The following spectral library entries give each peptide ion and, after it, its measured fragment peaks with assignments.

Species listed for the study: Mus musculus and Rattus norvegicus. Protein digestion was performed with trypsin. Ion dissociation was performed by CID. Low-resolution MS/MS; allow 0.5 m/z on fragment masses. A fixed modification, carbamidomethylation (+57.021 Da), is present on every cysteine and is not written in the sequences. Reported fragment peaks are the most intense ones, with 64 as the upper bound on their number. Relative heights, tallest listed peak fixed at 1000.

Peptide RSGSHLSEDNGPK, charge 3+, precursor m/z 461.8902
240.30/18
249.18/82
263.16/99 "b(5) 2+"
305.66/20
319.59/35
353.99/28
361.03/19
363.28/32 "b(7) 2+"
370.29/18
371.37/17
380.76/26
388.26/51 "b(4)"
393.22/44
398.00/27
401.80/21
404.74/19
412.80/29
413.83/26
415.24/69 "y(4)"
416.38/22 "y(4) M+1"
417.50/21
418.57/29
421.55/30
422.58/21
425.57/23
426.27/23
427.21/29
428.19/18
429.12/60
430.46/34
431.46/42
432.42/29
433.31/24
435.00/1000
435.72/62
437.73/25
476.38/38
485.21/67
496.11/18
497.27/23
507.29/17
525.28/216 "b(5)"
526.29/24 "b(5) M+1"
530.26/27 "y(5)"
535.17/42
535.87/22
542.49/21
546.39/24
561.62/30
569.88/27
570.90/27
592.80/30
596.46/20
599.31/62
619.49/25
628.30/103
628.96/29
638.46/18 "b(6)"
659.34/50 "y(6)"
729.46/23
746.42/172 "y(7)"
747.49/31 "y(7) M+1"
785.43/26
859.53/46 "y(8)"
How sure: firm, 99%

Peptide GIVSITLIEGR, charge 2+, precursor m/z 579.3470
232.17/122 "y(2)"
353.17/154
361.17/242 "y(3)"
424.58/95
452.29/288 "b(5)-H2O"
454.28/121
470.31/108 "b(5)"
474.24/601 "y(4)"
494.30/146 "y(9) 2+"
521.30/82
533.43/116
541.03/77
544.28/120
547.59/84
548.50/116
551.08/139
552.24/131
553.24/150
587.31/341 "y(5)"
595.88/109
604.35/127
611.09/88
614.53/85
622.94/174
628.83/94
638.74/108
639.54/91
645.01/102
648.27/128
657.96/81
660.22/104
661.72/91
665.68/96
666.55/237
672.59/116
677.69/239
680.69/101
684.30/198
688.44/1000 "y(6)"
689.50/79 "y(6) M+1"
690.51/86
691.62/93
696.46/105
701.13/159
704.38/97
705.62/165
710.78/329
714.92/154
715.57/132
717.36/82
721.20/80
729.59/91
732.10/77
733.56/97
754.50/90
761.20/78
779.35/114
797.43/127 "b(8)"
801.53/154 "y(7)"
828.65/98
878.64/222
888.52/339 "y(8)"
926.60/99 "b(9)"
987.64/93 "y(9)"
How sure: firm, 99%

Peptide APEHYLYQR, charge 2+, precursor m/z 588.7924
227.02/49
244.07/61
249.04/137
267.12/50
277.14/27
280.09/76 "b(3)-H2O"
286.12/27 "y(2)-NH3"
288.22/28
301.09/34
303.16/49 "y(2)"
364.09/31
366.12/46
407.27/46
412.15/29
430.13/37
431.26/40
435.16/86 "b(4)"
440.17/618 "y(6) 2+"
440.86/60
449.15/42
458.30/27
466.23/338 "y(3)"
467.21/50 "y(3) M+1"
495.67/274 "y(7)-H2O 2+"
504.80/70
509.63/117
514.02/99
515.20/56
516.26/29
525.30/52
527.19/45
535.41/56
542.09/30
544.31/92 "y(8)-H2O 2+"
545.36/72
546.35/34
547.31/37
548.14/29
548.83/71
553.23/627 "y(8) 2+"
555.32/37
556.38/160
557.63/42
558.41/76
559.48/58
562.02/144
593.53/27
598.22/87 "b(5)"
606.05/29
619.29/27
640.30/29
661.19/36
662.39/50
711.38/106 "b(6)"
725.43/34 "y(5)-NH3"
742.37/1000 "y(5)"
762.15/29
798.22/32
803.48/31
818.61/31
874.44/42 "b(7)"
879.43/480 "y(6)"
1002.37/47 "b(8)"
1008.48/278 "y(7)"
How sure: firm, 99%

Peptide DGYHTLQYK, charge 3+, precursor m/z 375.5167
129.05/67 "y(1)-H2O"
147.10/71 "y(1)"
173.07/162 "b(2)"
175.08/180
209.73/119
210.91/82
219.47/92
237.18/66 "b(4) 2+"
269.81/92
290.08/74
291.88/105
303.55/133
310.23/533 "y(2)"
312.26/461
321.16/1000
323.79/78
326.32/365
330.14/123
332.81/64
335.20/323
337.27/156
340.37/91
344.01/294
348.89/80
349.81/322
377.82/67
381.76/71
386.44/210
390.35/82
395.29/227 "y(6) 2+"
399.33/65
412.08/69
420.30/185 "y(3)-H2O"
421.25/402
424.17/81
429.60/456
430.40/76
433.72/66
437.18/79
438.28/624 "y(3)"
440.23/103
443.02/73
445.34/66
448.65/247
449.47/208
451.38/252
453.84/132
456.59/82
460.69/67
462.58/138
467.85/398
476.80/909 "y(7) 2+"
496.37/260
505.37/608 "y(8) 2+"
506.50/77
510.33/71
515.44/86
524.33/189
531.37/140
536.54/76
539.26/85
545.23/330
548.33/147
652.47/117 "y(5)"
How sure: firm, 99%